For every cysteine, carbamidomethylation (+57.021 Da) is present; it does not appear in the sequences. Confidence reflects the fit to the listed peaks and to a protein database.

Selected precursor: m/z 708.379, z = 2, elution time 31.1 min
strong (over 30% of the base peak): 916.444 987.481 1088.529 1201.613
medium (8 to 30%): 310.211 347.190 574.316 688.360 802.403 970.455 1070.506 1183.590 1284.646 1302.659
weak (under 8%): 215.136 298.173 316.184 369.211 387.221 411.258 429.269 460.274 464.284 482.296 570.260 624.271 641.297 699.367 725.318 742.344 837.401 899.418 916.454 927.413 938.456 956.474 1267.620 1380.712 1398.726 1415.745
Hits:
- ITITANNNNIAEK (near certain, 99%)
Modified residues: none
Elemental formula: C59H102N18O22
Calculated mass: 1414.7416 Da
Explained intensity: 82%
Cleavages seen: 10 of 12
Precursor neutral mass: 1414.743 Da
Residues whose order the peaks leave open: A11-K13
What each peak is: 215.136 is b2 | 298.173 is int. TIT-H2O | 310.211 is b3-H2O | 316.184 is int. TIT | 347.190 is y3 | 387.221 is int. TITA | 411.258 is b4-H2O | 429.269 is b4 | 460.274 is y4 | 482.296 is b5-H2O | 574.316 is y5 | 688.360 is y6 | 699.367 is prec-H2O++ | 802.403 is y7 | 899.418 is y8-NH3 | 916.444 is y8 | 938.456 is b9-H2O | 956.474 is b9 | 970.455 is y9-NH3 | 987.481 is y9 | 1088.529 is y10 | 1201.613 is y11 | 1284.646 is y12-H2O | 1302.659 is y12 | 1415.745 is prec

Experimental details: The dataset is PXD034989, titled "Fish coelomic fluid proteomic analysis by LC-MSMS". Cleavage enzyme: trypsin. MS/MS acquired on timsTOF Pro.